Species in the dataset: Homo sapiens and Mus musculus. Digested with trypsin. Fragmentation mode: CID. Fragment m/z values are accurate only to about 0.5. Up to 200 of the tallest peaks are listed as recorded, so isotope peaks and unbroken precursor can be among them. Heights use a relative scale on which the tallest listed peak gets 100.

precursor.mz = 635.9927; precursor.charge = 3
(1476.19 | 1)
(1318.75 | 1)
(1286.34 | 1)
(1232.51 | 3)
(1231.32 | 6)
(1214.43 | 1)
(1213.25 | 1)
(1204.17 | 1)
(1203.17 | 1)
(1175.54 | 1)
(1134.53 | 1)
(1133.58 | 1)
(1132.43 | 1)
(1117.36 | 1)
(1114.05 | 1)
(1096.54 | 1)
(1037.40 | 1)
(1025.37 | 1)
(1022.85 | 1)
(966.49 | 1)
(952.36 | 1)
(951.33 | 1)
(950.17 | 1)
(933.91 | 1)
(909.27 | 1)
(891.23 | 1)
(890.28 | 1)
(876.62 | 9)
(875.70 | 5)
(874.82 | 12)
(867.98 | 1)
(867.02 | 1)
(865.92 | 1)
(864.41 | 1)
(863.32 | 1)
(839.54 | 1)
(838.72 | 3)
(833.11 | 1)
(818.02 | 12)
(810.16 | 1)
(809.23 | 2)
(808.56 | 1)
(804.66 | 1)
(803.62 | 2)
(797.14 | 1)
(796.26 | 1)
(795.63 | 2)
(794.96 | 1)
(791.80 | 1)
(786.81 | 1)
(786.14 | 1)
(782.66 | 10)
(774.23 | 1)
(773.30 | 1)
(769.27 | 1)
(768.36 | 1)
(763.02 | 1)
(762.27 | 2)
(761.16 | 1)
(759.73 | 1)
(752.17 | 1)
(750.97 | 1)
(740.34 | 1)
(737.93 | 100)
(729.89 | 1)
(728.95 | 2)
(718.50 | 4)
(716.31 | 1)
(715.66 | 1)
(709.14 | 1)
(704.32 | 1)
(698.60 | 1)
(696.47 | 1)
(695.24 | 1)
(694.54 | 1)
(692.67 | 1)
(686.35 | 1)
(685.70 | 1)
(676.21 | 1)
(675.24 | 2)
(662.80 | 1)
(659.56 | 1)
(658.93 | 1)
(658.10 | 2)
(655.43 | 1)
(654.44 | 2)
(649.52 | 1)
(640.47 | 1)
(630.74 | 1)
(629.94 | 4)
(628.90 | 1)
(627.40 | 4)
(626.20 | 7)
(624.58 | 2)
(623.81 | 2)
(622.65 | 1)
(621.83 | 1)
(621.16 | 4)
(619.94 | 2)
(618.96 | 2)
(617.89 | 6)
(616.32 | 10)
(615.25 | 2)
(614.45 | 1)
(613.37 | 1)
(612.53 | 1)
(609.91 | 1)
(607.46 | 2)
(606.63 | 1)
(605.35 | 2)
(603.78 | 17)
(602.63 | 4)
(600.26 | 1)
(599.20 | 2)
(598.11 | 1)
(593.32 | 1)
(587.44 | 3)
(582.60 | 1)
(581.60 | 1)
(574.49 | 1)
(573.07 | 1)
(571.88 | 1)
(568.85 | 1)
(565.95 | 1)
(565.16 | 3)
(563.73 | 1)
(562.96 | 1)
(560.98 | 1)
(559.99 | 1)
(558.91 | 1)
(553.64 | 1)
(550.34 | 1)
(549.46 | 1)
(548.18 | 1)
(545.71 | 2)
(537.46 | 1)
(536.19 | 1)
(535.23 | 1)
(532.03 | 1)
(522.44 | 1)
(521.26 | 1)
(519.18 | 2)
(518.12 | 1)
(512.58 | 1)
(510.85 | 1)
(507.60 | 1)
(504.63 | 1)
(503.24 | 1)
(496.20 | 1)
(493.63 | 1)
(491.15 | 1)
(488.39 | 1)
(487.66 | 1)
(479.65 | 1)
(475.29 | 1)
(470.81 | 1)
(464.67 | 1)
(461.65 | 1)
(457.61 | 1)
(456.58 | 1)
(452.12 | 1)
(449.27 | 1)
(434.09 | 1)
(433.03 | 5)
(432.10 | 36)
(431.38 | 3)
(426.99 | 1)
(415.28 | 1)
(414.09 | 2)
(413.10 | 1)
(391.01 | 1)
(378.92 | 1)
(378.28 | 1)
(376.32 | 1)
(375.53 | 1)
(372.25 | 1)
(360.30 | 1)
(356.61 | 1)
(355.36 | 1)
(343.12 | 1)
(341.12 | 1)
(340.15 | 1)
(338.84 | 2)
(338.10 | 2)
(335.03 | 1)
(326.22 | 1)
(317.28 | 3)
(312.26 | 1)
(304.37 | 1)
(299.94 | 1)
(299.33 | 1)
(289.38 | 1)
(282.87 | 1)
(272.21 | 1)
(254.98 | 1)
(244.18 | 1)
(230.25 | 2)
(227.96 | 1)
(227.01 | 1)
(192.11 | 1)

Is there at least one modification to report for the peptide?
Yes, specifically a TMT 6/10/11-plex tag on the N-terminus.

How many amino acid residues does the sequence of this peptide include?
It contains 15 residues.

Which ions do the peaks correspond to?
599.20 (y5+); 762.27 (y6+ +Y); 1231.32 (y11+); 616.32 (y11++); 737.93 (y13++ +SR); 795.63 (y14++ +D); 317.28 (b1+ +(tmt)-S); 338.10 (b4++ +DSR); 718.50 (b11++); 782.66 (b12++ +Q); 818.02 (b13++ +A); 658.10 (b4-NH3+); 432.10 (b2+ or y7++); 629.94 (p-H2O+++); 600.26 (y5+ isotope); 658.93 (b4-NH3+ isotope); 1232.51 (y11+ isotope)

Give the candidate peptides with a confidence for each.
- (tmt)-SDSRPPSSTYQQAPR, 99%

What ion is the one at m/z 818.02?
The signal at m/z 818.02 is annotated b13++: the first 13 residues (SDSRPPSSTYQQA), charge 2+.

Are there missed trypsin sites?
Missed cleavages: none.

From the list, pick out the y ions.
y5, y6, y11, y13 and y14.